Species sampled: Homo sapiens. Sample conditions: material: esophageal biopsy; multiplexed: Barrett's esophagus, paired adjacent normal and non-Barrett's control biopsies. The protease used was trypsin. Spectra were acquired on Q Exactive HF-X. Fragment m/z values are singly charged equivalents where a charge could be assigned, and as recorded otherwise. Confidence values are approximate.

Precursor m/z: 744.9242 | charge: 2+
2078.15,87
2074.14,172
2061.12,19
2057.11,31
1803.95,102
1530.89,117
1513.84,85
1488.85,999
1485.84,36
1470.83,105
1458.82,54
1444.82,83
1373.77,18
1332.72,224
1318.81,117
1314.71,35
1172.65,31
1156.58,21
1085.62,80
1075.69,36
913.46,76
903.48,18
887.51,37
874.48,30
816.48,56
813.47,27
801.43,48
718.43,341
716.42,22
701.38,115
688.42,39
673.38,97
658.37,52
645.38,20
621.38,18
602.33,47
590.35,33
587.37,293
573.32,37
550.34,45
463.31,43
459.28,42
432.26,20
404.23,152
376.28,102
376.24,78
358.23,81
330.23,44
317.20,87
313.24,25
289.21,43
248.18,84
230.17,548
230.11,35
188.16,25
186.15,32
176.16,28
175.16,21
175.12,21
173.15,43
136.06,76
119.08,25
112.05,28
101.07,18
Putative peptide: [TMT6plex]-SSPTAAGTPNK[TMT6plex]
Conf.: almost certain
Error: -0.7 ppm; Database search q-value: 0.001; From protein: Caldesmon (CALD1, Q05682); Residues: 723-733; Taxon: Homo sapiens; Observed mass: 1487.834 Da; Cleavage: one end was not made by the enzyme; Stretches of unproven order: P3-T4, A6-G7, P9-N10
Fragment matches: AGT internal at 230.11 | tag ion at 230.17 | a1 at 289.21 | b1 at 317.20 | a2 at 376.24 | y1 at 376.28 | b2 at 404.23 | y3 at 587.37 | b4 at 602.33 | a5 at 645.38 | b5 at 673.38 | y4 at 688.42 | b7 at 801.43 | y6 at 816.48 | y7 at 887.51 | y9 at 1085.62 | y10 at 1172.65 | prec at 1488.85